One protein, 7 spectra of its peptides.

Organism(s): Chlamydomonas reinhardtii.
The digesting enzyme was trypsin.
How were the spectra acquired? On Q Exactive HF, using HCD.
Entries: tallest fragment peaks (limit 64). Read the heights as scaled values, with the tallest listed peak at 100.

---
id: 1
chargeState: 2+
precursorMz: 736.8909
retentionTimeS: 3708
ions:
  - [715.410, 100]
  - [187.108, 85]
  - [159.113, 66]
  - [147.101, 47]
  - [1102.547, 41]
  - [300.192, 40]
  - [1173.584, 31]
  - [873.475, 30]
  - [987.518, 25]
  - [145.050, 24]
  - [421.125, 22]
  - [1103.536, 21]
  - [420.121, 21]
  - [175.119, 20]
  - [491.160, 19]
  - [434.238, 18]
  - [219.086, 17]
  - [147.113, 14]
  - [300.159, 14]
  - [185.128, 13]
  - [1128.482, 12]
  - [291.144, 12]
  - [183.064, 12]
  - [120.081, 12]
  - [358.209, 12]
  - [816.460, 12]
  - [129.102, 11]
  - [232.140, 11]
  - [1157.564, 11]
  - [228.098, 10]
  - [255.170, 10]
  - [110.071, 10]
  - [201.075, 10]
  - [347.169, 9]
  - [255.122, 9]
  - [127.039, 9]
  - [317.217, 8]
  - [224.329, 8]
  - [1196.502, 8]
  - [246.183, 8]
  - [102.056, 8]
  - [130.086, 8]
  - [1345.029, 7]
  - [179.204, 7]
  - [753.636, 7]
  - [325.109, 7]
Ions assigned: y1 +R 175.119, y4 +STA 434.238, y7 +PAL 715.410, y7^2 358.209, y8 +T 816.460, y9 +G 873.475, y10 +N 987.518, y11 +D 1102.547, y12 +A 1173.584, b2 +SV 187.108, b3 +L 300.192, a2 159.113, internal LA 185.128
Sequence: SVLADNGTPALSTAR (very high)

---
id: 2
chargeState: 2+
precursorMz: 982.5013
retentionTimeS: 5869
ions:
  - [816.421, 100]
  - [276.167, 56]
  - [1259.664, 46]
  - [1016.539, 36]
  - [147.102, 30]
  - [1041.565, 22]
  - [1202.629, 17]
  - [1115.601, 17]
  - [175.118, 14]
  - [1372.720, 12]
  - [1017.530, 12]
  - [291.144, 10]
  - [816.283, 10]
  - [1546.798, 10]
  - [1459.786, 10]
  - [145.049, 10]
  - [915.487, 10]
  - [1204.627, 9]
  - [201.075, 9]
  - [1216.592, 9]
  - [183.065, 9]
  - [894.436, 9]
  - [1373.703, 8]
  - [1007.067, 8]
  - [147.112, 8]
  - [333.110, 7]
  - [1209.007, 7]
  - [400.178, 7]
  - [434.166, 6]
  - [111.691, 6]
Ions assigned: y1 +R 175.118, y2 +T 276.167, y8 816.421, y9 +V 915.487, y10 +T 1016.539, y11 +V 1115.601, y12 +S 1202.629, y13 +G 1259.664, y14 +L 1372.720, y15 +S 1459.786, y16 +S 1546.798, b5-H2O 400.178
Sequence: AGSTTSSLGSVTVPASGLDTR (very high)

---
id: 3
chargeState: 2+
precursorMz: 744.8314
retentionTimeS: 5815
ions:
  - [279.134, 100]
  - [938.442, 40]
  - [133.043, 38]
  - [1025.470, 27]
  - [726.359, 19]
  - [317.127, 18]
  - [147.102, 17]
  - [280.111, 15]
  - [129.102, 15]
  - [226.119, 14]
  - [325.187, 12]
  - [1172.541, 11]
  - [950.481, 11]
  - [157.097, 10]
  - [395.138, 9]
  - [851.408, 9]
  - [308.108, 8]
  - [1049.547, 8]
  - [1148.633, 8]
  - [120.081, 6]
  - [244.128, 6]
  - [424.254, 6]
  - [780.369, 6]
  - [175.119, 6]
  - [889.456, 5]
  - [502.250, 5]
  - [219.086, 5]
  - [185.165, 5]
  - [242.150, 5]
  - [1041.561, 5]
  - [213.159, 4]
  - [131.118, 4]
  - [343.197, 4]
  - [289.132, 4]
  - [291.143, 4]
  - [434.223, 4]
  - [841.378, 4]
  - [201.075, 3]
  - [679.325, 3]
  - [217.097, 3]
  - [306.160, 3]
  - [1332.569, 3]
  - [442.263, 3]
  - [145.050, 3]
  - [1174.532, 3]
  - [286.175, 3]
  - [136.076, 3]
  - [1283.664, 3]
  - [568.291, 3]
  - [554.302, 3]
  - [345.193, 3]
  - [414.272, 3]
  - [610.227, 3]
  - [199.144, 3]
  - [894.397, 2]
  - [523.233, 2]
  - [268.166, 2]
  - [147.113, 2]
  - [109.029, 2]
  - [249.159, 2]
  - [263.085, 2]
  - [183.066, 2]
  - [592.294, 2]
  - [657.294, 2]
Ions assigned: y1 +R 175.119, y2 +M 306.160, y4 +YV 568.291, y6 +GT 726.359, y8 +PD 938.442, y9 +S 1025.470, y10 +F 1172.541, y11 +C(cam) 1332.569, b2 +GV 157.097, b3 +C(cam) 317.127, a2 129.102, a3 289.132, internal C(cam)FS 395.138, imm F 120.081, imm C(cam) 133.043, imm Y 136.076
Sequence: GVC(cam)FSPDGTYVMR (high)

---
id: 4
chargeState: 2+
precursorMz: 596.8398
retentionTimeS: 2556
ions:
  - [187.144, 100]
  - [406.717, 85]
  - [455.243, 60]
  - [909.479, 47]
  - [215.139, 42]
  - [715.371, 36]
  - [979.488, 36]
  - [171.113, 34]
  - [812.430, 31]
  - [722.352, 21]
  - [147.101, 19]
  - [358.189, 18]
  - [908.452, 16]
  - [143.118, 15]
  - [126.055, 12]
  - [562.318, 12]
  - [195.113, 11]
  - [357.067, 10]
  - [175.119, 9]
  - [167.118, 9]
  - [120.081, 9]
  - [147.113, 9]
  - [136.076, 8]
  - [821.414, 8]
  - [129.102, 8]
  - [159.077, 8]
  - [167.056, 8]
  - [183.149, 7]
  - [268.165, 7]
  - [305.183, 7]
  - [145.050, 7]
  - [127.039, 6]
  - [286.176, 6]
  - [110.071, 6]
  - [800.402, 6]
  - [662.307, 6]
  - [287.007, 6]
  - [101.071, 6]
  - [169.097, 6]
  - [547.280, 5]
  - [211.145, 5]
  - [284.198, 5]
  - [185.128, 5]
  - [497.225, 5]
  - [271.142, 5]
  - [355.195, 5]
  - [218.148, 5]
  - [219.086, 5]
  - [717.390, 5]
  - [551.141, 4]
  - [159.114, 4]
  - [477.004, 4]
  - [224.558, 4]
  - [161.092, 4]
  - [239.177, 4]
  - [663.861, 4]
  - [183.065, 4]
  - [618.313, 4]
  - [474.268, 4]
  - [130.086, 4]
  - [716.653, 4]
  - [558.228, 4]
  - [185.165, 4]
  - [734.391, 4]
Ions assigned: y1 +R 175.119, y5 547.280, y6 +A 618.313, y7 +P 715.371, y7^2 358.189, y8 +P 812.430, y8^2 406.717, y9 +P 909.479, y9^2 455.243, b2 +VA 171.113, b3 +L 284.198, a2 143.118, internal PP-CO 167.118, internal PA 169.097, internal LP-CO 183.149, internal AL 185.128, internal PP 195.113, internal LP 211.145
Sequence: VALPPPATSPSR (very high)
Probable second peptide in the scan: TLASVC(cam)GSLSAK, charge 2, m/z 597.31; its peaks: y1 147.113, b2 215.139, y2 218.148, b3 286.176, y3 305.183, y6 562.318, y7 722.352, y8 821.414, y9 908.452, y10 979.488

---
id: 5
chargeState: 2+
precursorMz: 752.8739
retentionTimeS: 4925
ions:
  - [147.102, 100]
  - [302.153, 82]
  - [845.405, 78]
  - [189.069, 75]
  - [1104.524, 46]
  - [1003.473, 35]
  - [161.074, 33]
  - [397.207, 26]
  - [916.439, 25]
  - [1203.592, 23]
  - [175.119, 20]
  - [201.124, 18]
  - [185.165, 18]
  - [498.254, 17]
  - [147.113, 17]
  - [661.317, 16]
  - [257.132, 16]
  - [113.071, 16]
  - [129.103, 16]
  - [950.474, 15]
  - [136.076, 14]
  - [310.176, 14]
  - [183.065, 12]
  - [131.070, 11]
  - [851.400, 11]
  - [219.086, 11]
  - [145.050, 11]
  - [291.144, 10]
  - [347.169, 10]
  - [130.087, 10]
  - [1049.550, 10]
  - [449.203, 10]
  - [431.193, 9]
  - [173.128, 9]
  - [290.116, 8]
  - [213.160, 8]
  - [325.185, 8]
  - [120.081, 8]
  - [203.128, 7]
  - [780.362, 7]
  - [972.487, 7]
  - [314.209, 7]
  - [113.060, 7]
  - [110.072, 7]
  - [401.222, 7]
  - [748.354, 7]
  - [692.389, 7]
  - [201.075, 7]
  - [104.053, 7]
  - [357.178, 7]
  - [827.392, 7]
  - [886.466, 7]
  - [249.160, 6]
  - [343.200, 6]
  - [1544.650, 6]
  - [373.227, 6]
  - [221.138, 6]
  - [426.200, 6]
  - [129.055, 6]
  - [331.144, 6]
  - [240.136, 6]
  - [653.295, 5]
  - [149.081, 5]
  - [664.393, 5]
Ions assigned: y1 +K 147.113, y2 +Y 310.176, y3 +S 397.207, y4 +T 498.254, y5 +Y 661.317, y6 +S 748.354, y7 +P 845.405, y8 +A 916.439, y9 +S 1003.473, y10 +T 1104.524, y11 +V 1203.592, b2 +GM 189.069, b3 +I 302.153, b4 +V 401.222, y1-H2O 129.103, y1-NH3 130.087, y7-H2O 827.392, a2 161.074, a4 373.227, internal VT-CO 173.128, internal IV-CO 185.165, internal VT 201.124, internal IV 213.160, internal IVT 314.209, internal TSAP 357.178, internal PSYT 449.203, imm M 104.053, imm Y 136.076
Sequence: GMIVTSAPSYTSYK (very high)

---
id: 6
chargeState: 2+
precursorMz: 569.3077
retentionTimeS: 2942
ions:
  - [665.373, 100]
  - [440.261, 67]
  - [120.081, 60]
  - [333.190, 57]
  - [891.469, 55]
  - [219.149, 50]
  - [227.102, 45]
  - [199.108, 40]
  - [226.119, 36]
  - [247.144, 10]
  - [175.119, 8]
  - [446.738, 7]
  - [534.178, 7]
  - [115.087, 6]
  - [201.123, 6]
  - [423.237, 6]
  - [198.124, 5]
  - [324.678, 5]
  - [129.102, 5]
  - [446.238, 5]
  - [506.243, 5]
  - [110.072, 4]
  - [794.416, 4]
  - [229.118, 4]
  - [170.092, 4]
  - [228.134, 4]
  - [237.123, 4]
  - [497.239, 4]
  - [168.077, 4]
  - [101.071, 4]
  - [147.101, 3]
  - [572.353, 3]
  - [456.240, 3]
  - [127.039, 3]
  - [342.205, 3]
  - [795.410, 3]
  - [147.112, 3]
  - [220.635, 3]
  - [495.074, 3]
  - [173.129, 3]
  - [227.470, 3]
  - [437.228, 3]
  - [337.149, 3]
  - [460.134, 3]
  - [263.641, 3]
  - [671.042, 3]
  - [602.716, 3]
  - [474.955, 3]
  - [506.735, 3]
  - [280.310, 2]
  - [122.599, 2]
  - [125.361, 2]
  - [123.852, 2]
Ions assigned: y1 +R 175.119, y4 +PPA 440.261, y6 +PQ 665.373, y6^2 333.190, y7 +E 794.416, y8 +P 891.469, y8^2 446.238, b2 +VF 247.144, b7 795.410, y4-NH3 423.237, y6-NH3^2 324.678, y8-H2O^2 437.228, a2 219.149, internal PQ-CO 198.124, internal PE-CO 199.108, internal PQ 226.119, internal PE 227.102, imm Q 101.071, imm F 120.081
Sequence: VFPEPQPPAR (very high)

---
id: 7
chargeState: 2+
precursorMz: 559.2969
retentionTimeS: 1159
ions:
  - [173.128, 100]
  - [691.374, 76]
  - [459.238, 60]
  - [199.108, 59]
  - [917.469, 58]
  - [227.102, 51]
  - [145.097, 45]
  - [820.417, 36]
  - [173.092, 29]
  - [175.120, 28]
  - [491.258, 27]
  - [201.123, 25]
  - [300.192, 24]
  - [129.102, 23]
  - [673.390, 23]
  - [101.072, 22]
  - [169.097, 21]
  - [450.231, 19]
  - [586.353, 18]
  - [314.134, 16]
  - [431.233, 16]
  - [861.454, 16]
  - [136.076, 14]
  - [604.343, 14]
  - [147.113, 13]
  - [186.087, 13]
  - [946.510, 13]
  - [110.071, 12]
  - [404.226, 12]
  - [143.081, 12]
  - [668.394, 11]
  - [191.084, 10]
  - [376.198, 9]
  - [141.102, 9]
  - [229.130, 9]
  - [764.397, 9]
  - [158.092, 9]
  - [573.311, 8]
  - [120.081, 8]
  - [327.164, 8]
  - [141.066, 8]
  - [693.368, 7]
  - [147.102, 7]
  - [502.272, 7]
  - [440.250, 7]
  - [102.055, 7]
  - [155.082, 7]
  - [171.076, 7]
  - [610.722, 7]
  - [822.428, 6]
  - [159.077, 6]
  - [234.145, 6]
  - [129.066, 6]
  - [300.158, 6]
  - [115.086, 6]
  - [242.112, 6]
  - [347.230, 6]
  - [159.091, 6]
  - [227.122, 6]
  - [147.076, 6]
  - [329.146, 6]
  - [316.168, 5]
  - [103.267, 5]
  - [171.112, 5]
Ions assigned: y1 +R 175.120, y4 +GTA 404.226, y5 +S 491.258, y6 +L 604.343, y7 +S 691.374, y8 +E 820.417, y9 +P 917.469, y9^2 459.238, b2 +TV 201.123, y1-NH3 158.092, y2-NH3 229.130, y9-H2O^2 450.231, a2 173.128, internal GT-H2O 141.066, internal TA-CO 145.097, internal TA-H2O 155.082, internal GT 159.077, internal TA 173.092, internal PE-CO 199.108, internal PE 227.102, internal PES 314.134, imm E 102.055
Sequence: TVPESLSGTAR (very high)

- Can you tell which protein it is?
  Ion transport domain-containing protein (CHLRE_02g112200v5, A0A2K3E314).